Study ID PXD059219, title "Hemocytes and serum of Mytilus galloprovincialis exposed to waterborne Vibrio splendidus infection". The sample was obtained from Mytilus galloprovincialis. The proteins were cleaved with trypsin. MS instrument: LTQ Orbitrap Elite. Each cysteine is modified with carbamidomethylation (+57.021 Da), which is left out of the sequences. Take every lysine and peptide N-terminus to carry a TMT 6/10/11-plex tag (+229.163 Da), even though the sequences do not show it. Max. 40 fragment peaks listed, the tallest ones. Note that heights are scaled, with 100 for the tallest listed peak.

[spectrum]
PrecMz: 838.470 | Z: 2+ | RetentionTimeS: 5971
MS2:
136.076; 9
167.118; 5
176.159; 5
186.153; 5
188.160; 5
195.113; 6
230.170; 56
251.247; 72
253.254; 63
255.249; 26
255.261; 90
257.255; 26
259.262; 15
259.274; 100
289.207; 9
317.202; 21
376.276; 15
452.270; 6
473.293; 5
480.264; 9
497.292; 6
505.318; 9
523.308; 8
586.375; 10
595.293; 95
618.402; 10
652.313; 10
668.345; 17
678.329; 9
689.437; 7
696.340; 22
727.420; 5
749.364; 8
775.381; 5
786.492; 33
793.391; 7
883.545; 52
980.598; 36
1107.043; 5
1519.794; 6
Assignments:
376.28	y1 +K
505.32	y2 +E
618.40	y3 +L
689.44	y4 +A
786.49	y5 +P
883.55	y6 +P
980.60	y7 +P
317.20	b1 +S
480.26	b2 +Y
595.29	b3 +D
696.34	b4 +T
793.39	b5 +P
678.33	b4-H2O
775.38	b5-H2O
289.21	a1
452.27	a2
668.35	a4
136.08	Imm-Y
230.17	whole tag
Match: SYDTPPPALEK (near certain, 99%)
Mods: only the fixed ones; Formula: C71[13C]8H124N14[15N]2O23; Explained intensity: 47%; Bonds covered: 10 of 10; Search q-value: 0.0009; Organism: Mytilus galloprovincialis; Neutral mass: 1674.925 Da